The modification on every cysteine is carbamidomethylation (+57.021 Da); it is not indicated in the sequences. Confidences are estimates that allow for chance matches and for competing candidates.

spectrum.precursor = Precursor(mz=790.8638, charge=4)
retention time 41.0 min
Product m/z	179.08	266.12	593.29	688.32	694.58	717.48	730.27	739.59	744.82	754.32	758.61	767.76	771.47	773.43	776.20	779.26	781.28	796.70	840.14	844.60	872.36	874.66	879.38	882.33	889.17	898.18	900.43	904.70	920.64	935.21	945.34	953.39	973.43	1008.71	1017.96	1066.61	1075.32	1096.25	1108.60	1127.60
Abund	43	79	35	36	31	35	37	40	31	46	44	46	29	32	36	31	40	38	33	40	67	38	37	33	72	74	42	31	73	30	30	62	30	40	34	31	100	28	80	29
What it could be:
1. AHADTRIELTPNSANNAEQSSPKSM(ox)EVSC (confidence 90%)
Explained intensity: 27%
Cleavages seen: 8 of 28
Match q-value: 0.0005
Protein match: Protein NDRG1 isoform X1 (NDRG1, A0ABM5GCS0)
Residues: 387-415
Protein's organism: Pogona vitticeps
Observed mass: 3159.426 Da
Interpreted peaks: 179.08 (y1); 266.12 (y2); 953.39 (y8); 1127.60 (y10); 1108.60 (b10); 739.59 (b14²⁺); 796.70 (b15²⁺); 889.17 (b17²⁺); 593.29 (b17³⁺)

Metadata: The origin of the sample is Pogona vitticeps. Proteins were subjected to digestion with trypsin. Instrument: Orbitrap Fusion Lumos. The fragment scans are low resolution (about ±0.5 m/z).